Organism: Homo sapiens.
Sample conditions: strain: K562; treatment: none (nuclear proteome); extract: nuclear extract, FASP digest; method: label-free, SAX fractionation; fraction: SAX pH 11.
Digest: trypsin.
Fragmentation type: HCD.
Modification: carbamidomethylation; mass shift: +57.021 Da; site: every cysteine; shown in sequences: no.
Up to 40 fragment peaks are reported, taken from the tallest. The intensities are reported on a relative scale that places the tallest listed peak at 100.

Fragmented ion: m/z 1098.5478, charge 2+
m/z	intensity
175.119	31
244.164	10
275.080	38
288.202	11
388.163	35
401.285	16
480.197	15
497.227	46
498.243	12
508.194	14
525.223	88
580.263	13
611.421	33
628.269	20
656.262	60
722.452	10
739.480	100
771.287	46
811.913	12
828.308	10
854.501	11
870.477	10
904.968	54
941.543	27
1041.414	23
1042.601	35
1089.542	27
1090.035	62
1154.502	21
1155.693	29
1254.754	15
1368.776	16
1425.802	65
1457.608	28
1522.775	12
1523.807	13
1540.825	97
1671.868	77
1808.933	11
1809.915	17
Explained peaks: 175.12 is y1, 288.20 is y2, 401.29 is y3, 611.42 is y5, 739.48 is y6, 854.50 is y7, 941.54 is y8, 1368.78 is y12, 1425.80 is y13, 1540.83 is y14, 1671.87 is y15, 1808.93 is y16, 904.97 is y16^2+, 275.08 is b2, 388.16 is b3, 525.22 is b4, 656.26 is b5, 771.29 is b6, 828.31 is b7, 1041.41 is b9, 1154.50 is b10, 1457.61 is b13, 722.45 is y6-NH3, 1523.81 is y14-NH3, 508.19 is b4-NH3, 497.23 is a4, 628.27 is a5, 1089.54 is p-H2O^2+, 1090.04 is p-NH3^2+
Shortlist: {"CNLHMN[+0.9840]GNVITSDQPILLR": 0.99}
Molecular formula: C92H154N28O30S2 | Calculated monoisotopic mass: 2195.0827 Da | Precursor mass error: -0.8 ppm | From protein: Polymerase delta-interacting protein 3 (POLDIP3, Q9BY77) | Taxon: Homo sapiens | Precursor neutral mass: 2195.081 Da